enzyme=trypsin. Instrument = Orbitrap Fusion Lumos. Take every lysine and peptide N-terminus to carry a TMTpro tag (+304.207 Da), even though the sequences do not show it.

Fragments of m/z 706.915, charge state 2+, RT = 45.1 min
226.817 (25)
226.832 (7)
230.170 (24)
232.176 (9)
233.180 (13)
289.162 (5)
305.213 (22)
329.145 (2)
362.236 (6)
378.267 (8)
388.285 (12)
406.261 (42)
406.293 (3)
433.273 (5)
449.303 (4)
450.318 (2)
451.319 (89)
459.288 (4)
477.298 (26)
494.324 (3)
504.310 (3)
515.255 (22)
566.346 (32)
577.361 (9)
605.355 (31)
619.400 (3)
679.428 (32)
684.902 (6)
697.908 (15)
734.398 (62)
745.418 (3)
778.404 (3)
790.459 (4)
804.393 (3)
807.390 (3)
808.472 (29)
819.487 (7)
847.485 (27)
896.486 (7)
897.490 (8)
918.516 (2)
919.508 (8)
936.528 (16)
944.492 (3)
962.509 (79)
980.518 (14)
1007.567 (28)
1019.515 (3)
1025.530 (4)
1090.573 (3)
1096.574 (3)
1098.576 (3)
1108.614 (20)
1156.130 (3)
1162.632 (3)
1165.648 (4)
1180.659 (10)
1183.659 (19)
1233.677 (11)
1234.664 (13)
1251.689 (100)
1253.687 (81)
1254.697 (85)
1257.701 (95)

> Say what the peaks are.
451.319 = y1+; 962.509 = b6+; 734.398 = b4+; 406.261 = b1+; 566.346 = y2+; 679.428 = y3+; 605.355 = b3+; 808.472 = y4+; 1007.567 = y6+; 847.485 = b5+; 477.298 = b2+; 305.213 = intact tag; 936.528 = y5+; 697.908 = parent-H2O++; 577.361 = a3+; 919.508 = y5-NH3+; 378.267 = a1+; 819.487 = a5+; 459.288 = b2-H2O+; 449.303 = a2+; 790.459 = y4-H2O+; 944.492 = b6-H2O+; 329.145 = int AQE; 918.516 = y5-H2O+

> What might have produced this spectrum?
TAQELDK (0.99)

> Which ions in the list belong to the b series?
b1, b2, b3, b4, b5 and b6.

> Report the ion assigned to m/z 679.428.
The identity of the m/z 679.428 peak is y3+: the last 3 residues (LDK), charge 1+.

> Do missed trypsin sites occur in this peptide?
No site was missed.

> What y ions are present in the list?
y1, y2, y3, y4, y5 and y6.